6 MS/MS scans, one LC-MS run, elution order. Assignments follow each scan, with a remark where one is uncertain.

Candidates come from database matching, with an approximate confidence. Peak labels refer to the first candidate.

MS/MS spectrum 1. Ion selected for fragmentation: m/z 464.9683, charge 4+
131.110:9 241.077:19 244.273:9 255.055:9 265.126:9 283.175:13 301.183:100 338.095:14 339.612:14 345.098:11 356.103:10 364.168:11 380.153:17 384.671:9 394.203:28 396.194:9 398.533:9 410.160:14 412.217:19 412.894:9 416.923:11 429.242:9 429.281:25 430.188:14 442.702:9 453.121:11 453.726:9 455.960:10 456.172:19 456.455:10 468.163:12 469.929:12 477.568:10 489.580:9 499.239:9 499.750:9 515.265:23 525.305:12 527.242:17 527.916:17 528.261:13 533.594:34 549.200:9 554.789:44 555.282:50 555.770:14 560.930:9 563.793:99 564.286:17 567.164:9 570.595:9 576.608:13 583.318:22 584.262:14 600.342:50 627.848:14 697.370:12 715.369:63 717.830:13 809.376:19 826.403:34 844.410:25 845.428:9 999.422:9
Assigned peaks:
ion	m/z
y3	301.183
y4	429.281
y6	600.342
y7	715.369
y8	844.410
y10++	515.265
y11++	563.793
y15+++	533.594
y16+++	576.608
y3-H2O	283.175
y6-NH3	583.318
y8-H2O	826.403
y11-H2O++	554.789
y11-NH3++	555.282
b3-H2O	356.103
int PGKE	412.217
int GKED	430.188
int PGKED	527.242
int PGKEDG	584.262
Possible peptides: {"EEDN[+0.9840]NKPGKEDGNKPGK": 0.40, "EEDNN[+0.9840]KPGKEDGNKPGK": 0.40, "EEDNNKPGKEDGNKPGK picked at isotope +1": 0.05}
Either deamidation, or the instrument picked a heavier isotope.

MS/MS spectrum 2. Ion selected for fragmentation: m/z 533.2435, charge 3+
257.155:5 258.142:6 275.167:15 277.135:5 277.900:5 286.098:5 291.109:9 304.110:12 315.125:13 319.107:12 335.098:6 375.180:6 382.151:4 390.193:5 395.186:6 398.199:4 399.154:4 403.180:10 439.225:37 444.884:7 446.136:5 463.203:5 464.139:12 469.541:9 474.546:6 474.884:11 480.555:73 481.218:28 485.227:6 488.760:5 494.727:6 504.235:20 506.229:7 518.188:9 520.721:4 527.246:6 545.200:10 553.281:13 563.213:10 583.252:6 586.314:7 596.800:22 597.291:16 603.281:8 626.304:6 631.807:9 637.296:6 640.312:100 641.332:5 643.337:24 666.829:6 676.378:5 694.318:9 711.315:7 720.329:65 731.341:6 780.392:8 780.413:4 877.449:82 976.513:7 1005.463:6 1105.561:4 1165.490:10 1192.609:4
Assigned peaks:
ion	m/z
y2	275.167
y3	390.193
y5	586.314
y6	643.337
y7	780.392
y8	877.449
y8++	439.225
y9	976.513
y9++	488.760
y10	1105.561
y10++	553.281
y11	1192.609
y11++	596.800
y12++	640.312
y13++	720.329
y13+++	480.555
y14+++	504.235
b3	319.107
y2-NH3	258.142
y6-NH3	626.304
y12-NH3++	631.807
y13-H2O++	711.315
a3	291.109
prec-H2O+++	527.246
int SSE	304.110
int C[+57.0215]SS	335.098
int SSEV	403.180
int C[+57.0215]SSE	464.139
int PHGPVD	603.281
Possible peptides: {"SAC[+57.0215]SSEVPHGPVDQK": 0.99}
Calculated mass: 1596.7202 Da
Precursor error: -7.2 ppm
Residues the ladder does not order: P11-V12, Q14-K15

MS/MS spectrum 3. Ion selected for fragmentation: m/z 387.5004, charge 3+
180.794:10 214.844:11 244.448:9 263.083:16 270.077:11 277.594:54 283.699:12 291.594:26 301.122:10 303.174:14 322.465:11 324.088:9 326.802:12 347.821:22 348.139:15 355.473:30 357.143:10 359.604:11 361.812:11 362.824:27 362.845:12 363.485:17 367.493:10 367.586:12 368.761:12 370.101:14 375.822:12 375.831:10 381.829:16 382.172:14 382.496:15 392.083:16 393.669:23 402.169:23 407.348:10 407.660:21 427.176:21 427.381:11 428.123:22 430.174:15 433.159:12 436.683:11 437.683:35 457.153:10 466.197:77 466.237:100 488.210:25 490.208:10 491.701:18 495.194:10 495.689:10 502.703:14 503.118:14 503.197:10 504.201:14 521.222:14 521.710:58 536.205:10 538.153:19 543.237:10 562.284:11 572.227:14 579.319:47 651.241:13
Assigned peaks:
ion	m/z
y2	303.174
y3	466.237
y4	579.319
y6++	402.169
y7++	437.683
y8++	488.210
y9-H2O++	543.237
prec-NH3+++	381.829
Possible peptides: {"GQTAGELYQR + a calcium ion in place of two protons (+37.947 Da) (site open)": 0.90}

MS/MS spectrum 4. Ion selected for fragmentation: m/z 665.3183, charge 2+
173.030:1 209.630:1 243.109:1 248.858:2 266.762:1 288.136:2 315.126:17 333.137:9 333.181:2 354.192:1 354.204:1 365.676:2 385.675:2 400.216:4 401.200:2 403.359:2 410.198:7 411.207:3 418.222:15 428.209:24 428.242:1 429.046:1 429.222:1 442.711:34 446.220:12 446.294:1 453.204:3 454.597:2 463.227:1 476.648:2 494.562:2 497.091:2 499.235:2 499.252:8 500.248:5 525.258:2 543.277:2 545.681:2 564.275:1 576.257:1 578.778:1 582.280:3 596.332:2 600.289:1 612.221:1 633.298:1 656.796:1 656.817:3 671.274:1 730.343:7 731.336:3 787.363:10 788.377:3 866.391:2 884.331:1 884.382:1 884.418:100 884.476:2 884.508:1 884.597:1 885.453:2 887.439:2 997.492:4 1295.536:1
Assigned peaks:
ion	m/z
y3	333.181
y5	576.257
y6	633.298
y7	730.343
y7++	365.676
y8	787.363
y9	884.418
y9++	442.711
y10	997.492
y10++	499.252
b4	333.137
b5	446.220
b6	543.277
b7	600.289
y8-NH3++	385.675
y9-H2O	866.391
b4-H2O	315.126
b5-H2O	428.209
b6-H2O	525.258
b7-H2O	582.280
prec-NH3++	656.817
Possible peptides: {"SSGTLPGPGNEASR": 0.90}
Calculated mass: 1328.6321 Da
Precursor error: -7.5 ppm
Residues the ladder does not order: S1-T4, N10-E11, A12-R14

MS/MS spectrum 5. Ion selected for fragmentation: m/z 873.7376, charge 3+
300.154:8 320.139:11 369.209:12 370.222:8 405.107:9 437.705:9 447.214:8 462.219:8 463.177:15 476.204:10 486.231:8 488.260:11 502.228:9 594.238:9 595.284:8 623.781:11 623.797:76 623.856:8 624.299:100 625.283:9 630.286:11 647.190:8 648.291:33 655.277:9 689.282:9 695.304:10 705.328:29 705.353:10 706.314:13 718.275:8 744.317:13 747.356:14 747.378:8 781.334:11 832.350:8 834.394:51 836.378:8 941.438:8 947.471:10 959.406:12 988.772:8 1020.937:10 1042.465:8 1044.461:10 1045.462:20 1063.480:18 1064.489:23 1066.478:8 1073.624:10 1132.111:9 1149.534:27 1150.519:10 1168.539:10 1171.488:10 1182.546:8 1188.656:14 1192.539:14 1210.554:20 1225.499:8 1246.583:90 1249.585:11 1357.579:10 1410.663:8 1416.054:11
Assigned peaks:
ion	m/z
y5	747.378
y6	834.394
y7	947.471
y9	1149.534
y10	1246.583
y10++	623.797
y11++	705.328
y17++	1066.478
b5	488.260
b6	648.291
b10	1063.480
b11	1210.554
y3-NH3	502.228
b4-H2O	369.209
b6-H2O	630.286
b10-H2O	1045.462
b11-H2O	1192.539
int YPSD	463.177
y10++ isotope	624.299
b10 isotope	1064.489
Possible peptides: {"SVSLTC[+57.0215]MINGFYPSDISVEWE[+57.0215]K": 0.25, "SVSLTC[+57.0215]MINGFYPSDISVE[+57.0215]WEK": 0.15, "another sequence or form": 0.60}
Localization is not certain.

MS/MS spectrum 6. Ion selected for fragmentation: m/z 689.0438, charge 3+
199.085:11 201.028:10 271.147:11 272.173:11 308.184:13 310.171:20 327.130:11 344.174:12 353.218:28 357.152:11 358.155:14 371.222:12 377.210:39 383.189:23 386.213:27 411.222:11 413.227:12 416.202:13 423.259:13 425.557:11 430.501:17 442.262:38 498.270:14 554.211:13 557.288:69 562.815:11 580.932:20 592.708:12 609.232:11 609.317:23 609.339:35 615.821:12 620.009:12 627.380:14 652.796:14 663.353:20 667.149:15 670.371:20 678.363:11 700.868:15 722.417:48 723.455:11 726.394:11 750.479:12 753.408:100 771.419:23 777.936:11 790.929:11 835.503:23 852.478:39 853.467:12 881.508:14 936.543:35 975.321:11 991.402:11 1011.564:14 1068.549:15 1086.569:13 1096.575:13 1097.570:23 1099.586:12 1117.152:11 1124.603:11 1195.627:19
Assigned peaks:
ion	m/z
y2	310.171
y3	423.259
y4	609.339
y5	722.417
y6	835.503
y7	936.543
y8	1096.575
y9	1195.627
b3	371.222
b4	442.262
b5	557.288
b6	670.371
b7	771.419
b3-H2O	353.218
b7-H2O	753.408
b8-H2O	852.478
Possible peptides: {"[+57.0215]-VTLADITVVC[+57.0215]TLLWLYK": 0.75, "another sequence or form": 0.25}

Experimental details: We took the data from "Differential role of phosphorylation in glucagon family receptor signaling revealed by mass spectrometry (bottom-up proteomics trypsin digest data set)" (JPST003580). Taxon: Homo sapiens. The digesting enzyme was trypsin.